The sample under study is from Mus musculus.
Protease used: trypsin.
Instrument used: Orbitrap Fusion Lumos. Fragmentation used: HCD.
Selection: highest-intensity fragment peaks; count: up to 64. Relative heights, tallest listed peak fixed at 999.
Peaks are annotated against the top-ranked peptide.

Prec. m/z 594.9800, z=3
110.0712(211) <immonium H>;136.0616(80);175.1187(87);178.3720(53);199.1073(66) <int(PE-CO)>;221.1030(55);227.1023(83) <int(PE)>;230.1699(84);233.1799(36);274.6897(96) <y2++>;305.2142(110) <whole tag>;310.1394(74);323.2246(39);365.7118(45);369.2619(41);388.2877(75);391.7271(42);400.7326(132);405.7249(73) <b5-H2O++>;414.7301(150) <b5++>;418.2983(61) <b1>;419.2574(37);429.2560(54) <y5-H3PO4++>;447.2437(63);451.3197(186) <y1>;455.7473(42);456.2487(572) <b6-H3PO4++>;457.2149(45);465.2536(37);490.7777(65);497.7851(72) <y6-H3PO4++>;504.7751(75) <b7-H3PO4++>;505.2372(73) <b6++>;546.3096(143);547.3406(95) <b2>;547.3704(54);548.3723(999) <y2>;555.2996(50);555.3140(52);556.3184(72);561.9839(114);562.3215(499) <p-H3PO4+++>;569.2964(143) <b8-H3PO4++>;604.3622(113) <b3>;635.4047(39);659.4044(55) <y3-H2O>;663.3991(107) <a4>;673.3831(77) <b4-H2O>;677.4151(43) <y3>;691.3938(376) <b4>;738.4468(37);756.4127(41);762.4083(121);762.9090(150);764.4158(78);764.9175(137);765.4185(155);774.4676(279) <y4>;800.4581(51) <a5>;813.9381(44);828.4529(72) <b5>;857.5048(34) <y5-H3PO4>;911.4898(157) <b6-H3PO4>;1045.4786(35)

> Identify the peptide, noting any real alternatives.
1) (tmtpro)-LEGSHT(ph)PEPK(tmtpro) (confidence 99%)

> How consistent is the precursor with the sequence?
Taking 594.9809 as the calculated m/z, the error equals -1.6 ppm.